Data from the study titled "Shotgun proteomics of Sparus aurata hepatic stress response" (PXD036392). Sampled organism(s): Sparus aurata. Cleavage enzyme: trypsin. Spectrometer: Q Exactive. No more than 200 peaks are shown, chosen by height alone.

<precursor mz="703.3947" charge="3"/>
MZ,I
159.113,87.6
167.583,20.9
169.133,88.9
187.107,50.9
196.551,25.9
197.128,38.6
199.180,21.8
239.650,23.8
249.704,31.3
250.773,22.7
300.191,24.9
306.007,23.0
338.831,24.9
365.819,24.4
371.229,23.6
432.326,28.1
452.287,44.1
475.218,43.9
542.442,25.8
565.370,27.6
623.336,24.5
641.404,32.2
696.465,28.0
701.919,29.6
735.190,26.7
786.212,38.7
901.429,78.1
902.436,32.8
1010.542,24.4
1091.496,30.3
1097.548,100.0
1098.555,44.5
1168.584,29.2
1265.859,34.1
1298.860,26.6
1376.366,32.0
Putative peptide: SVILGLLMLAPVYDAYELK
ID confidence: probable
Runners-up: nothing close
Modified residues: none; Molecular formula: C100H162N20O27S; Calculated monoisotopic mass: 2107.1639 Da; Explained intensity: 58%; Cleavages seen: 7 of 18; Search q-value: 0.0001; Taxon: Sparus aurata; Stretches of unproven order: S1-V2, L4-L7, M8-L9, P11-V12, Y13-D14, A15-K19
Labelled peaks: 623.336 -> y5, 901.429 -> y7, 1097.548 -> y9, 1168.584 -> y10, 187.107 -> b2, 300.191 -> b3, 696.465 -> b7, 371.229 -> y3-H2O, 452.287 -> b5-H2O, 565.370 -> b6-H2O, 159.113 -> a2, 169.133 -> internal PV-CO, 197.128 -> internal PV, 475.218 -> internal PVYD, 902.436 -> y7 iso1, 1098.555 -> y9 iso1